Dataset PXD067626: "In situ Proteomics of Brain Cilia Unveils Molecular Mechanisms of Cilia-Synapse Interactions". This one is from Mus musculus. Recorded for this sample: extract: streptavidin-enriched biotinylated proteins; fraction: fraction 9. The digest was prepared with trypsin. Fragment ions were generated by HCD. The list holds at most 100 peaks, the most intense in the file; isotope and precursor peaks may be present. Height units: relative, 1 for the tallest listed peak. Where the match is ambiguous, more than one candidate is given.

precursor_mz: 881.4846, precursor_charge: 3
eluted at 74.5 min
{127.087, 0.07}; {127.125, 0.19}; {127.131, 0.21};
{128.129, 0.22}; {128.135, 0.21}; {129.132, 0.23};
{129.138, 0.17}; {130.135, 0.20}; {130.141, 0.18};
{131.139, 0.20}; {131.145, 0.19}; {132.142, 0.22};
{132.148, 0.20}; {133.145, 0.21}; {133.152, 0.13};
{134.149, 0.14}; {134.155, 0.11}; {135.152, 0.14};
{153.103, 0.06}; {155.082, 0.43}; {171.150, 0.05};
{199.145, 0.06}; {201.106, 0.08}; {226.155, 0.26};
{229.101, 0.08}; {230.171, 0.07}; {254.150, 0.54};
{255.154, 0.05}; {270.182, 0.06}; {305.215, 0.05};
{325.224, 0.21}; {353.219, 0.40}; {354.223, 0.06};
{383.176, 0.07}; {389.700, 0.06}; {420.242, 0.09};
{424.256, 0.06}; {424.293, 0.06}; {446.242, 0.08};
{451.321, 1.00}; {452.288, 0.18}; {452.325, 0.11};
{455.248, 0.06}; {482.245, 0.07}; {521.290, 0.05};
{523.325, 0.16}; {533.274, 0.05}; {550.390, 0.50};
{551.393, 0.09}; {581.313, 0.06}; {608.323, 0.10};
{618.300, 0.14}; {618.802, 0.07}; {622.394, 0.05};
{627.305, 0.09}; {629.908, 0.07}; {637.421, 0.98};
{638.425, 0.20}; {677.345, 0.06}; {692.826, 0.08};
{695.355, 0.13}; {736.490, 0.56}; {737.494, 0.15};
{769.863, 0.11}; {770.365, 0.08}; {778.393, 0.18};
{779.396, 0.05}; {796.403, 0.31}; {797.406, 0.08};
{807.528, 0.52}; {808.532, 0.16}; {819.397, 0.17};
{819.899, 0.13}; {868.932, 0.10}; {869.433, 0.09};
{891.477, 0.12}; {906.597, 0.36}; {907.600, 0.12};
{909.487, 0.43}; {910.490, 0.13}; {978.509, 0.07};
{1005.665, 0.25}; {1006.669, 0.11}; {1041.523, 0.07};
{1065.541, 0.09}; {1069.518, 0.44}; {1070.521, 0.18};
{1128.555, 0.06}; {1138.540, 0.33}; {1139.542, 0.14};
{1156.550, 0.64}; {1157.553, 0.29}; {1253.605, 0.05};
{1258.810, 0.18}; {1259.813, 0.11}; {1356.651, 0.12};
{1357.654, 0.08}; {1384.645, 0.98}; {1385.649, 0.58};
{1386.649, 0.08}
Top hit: [TMTpro]-DTSSTLC[Carbamidomethyl]SPMPGVVVAVSVK[TMTpro] (99%)
From protein: Propionyl-CoA carboxylase alpha chain, mitochondrial (Pcca, Q91ZA3)
Protein's organism: Mus musculus
Neutral mass: 2641.432 Da
Residues the ladder does not order: P11-V13
Fragment annotation: int. PG-28 at 127.087; tag reporter at 127.125; tag reporter at 127.131; tag reporter at 128.129; tag reporter at 128.135; tag reporter at 129.132; tag reporter at 129.138; tag reporter at 130.135; tag reporter at 130.141; tag reporter at 131.139; tag reporter at 131.145; tag reporter at 132.142; tag reporter at 132.148; tag reporter at 133.145; tag reporter at 133.152; tag reporter at 134.149; tag reporter at 134.155; tag reporter at 135.152; int. PG at 155.082; int. VV-28 at 171.150; int. VV at 199.145; int. PM-28 at 201.106; int. PM at 229.101; int. PGV at 254.150; int. PGV iso1 at 255.154; int. VVA at 270.182; tag ion at 305.215; int. PGVV at 353.219; int. PGVV iso1 at 354.223; int. PMPG at 383.176; b(1) at 420.242; y(1) at 451.321; int. PGVVV at 452.288; y(1) iso1 at 452.325; int. PMPGV at 482.245; b(2) at 521.290; int. PGVVVA at 523.325; y(2) at 550.390; y(2) iso1 at 551.393; int. PMPGVV at 581.313; b(3) at 608.323; y(10)(2+) at 629.908; y(3) at 637.421; y(3) iso1 at 638.425; b(4)-18 at 677.345; b(4) at 695.355; y(4) at 736.490; y(4) iso1 at 737.494; b(5)-18 at 778.393; b(5)-18 iso1 at 779.396; b(5) at 796.403; b(5) iso1 at 797.406; y(5) at 807.528; y(5) iso1 at 808.532; b(6)-18 at 891.477; y(6) at 906.597; y(6) iso1 at 907.600; b(6) at 909.487; b(6) iso1 at 910.490; y(7) at 1005.665; y(7) iso1 at 1006.669; a(7) at 1041.523; b(7) at 1069.518; b(7) iso1 at 1070.521; a(8) at 1128.555; b(8)-18 at 1138.540; b(8)-18 iso1 at 1139.542; b(8) at 1156.550; b(8) iso1 at 1157.553; b(9) at 1253.605; y(10) at 1258.810; y(10) iso1 at 1259.813; a(10) at 1356.651; a(10) iso1 at 1357.654; b(10) at 1384.645; b(10) iso1 at 1385.649; b(10) iso2 at 1386.649